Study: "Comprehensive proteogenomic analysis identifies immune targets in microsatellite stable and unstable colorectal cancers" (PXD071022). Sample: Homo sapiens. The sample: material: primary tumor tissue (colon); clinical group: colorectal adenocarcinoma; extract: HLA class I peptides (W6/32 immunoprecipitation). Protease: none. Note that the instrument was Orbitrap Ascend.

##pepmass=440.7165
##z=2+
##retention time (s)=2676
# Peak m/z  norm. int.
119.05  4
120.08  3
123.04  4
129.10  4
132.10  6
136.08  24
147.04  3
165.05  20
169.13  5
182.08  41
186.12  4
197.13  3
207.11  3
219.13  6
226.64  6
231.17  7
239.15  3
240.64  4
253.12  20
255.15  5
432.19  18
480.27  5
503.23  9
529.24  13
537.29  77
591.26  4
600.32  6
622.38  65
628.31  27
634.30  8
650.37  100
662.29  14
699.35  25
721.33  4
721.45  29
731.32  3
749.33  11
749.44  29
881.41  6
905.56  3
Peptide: GKMDPVAY
Certainty: 0.99
Modifications: none | Calculated monoisotopic mass: 879.4160 Da | Precursor error: +2.7 ppm | Explained intensity: 28% | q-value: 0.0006 | From protein: Glutamine--tRNA ligase (QARS1, P47897) | Position in protein: 411-418 | Protein's organism: Homo sapiens | Observed mass: 879.418 Da | Order taken from the database: G1-K2, M3-D4
Explained peaks:
y1	182.08
y2	253.12
b2	186.12
b4	432.19
b5	529.24
b6	628.31
b7	699.35
a6	600.32
immonium Y	136.08